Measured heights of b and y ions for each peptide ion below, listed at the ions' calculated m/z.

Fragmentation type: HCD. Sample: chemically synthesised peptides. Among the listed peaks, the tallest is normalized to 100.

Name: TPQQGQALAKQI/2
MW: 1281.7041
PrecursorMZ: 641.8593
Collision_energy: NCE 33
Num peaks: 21
132.102 11 y(1)
199.108 58 b(2)
260.160 98 y(2)
327.166 31 b(3)
388.255 100 y(3)
455.225 63 b(4)
459.293 45 y(4)
512.246 18 b(5)
542.809 11 y(10)^2
572.377 22 y(5)
576.312 63 b(11)^2
591.336 71 y(11)^2
640.305 42 b(6)
643.414 19 y(6)
711.342 92 b(7)
824.426 67 b(8)
828.494 52 y(8)
895.463 78 b(9)
956.552 29 y(9)
1023.558 44 b(10)
1084.611 30 y(10)

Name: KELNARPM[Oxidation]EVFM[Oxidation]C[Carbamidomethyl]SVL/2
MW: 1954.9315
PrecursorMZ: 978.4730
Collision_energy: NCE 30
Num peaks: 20
231.170 19 y(2)
258.145 15 b(2)
371.229 18 b(3)
478.233 24 y(4)
543.274 20 b(9)^2
556.309 21 b(5)
592.808 15 b(10)^2
666.342 50 b(11)^2
712.410 67 b(6)
739.860 57 b(12)^2
819.875 42 b(13)^2
849.904 27 y(14)^2
863.391 74 b(14)^2
912.926 100 b(15)^2
956.498 14 b(8)
1085.541 13 b(9)
1184.609 50 b(10)
1244.536 11 y(10)
1331.678 28 b(11)
1478.713 12 b(12)

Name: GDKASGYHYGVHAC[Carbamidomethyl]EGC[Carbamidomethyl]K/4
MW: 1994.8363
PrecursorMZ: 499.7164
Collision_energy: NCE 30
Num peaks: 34
147.113 32 y(1)
173.056 12 b(2)
307.143 13 y(2)
327.123 8 y(5)^2
362.641 25 y(6)^2
364.165 17 y(3)
372.188 7 b(4)
408.685 21 b(8)^2
424.863 20 b(12)^3
431.171 24 y(7)^2
439.854 44 y(11)^3
480.705 14 y(8)^2
490.217 7 b(9)^2
493.208 28 y(4)
494.208 14 y(12)^3
501.886 10 b(14)^3
509.216 19 y(9)^2
513.215 13 y(13)^3
518.728 8 b(10)^2
542.226 52 y(14)^3
563.907 16 b(16)^3
565.905 100 y(15)^3
568.262 35 b(11)^2
590.747 89 y(10)^2
608.603 34 y(16)^3
636.791 21 b(12)^2
653.238 33 y(5)
659.277 32 y(11)^2
672.310 10 b(13)^2
679.305 24 b(7)
724.275 59 y(6)
769.319 13 y(13)^2
812.835 11 y(14)^2
861.334 9 y(7)

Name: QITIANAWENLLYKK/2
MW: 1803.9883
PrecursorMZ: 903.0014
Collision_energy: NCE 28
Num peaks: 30
147.113 9 y(1)
242.150 47 b(2)
275.208 23 y(2)
343.198 35 b(3)
438.271 56 y(3)
456.282 9 b(4)
527.319 14 b(5)
551.355 15 y(4)
639.846 7 y(10)^2
641.362 4 b(6)
664.439 6 y(5)
675.364 21 y(11)^2
712.399 8 b(7)
731.906 14 y(12)^2
778.482 18 y(6)
782.430 64 y(13)^2
829.949 6 b(14)^2
838.972 8 y(14)^2
907.525 29 y(7)
1027.521 3 b(9)
1093.604 56 y(8)
1141.564 3 b(10)
1164.641 36 y(9)
1254.648 3 b(11)
1278.684 80 y(10)
1349.721 100 y(11)
1367.732 6 b(12)
1462.805 31 y(12)
1530.795 3 b(13)
1563.853 67 y(13)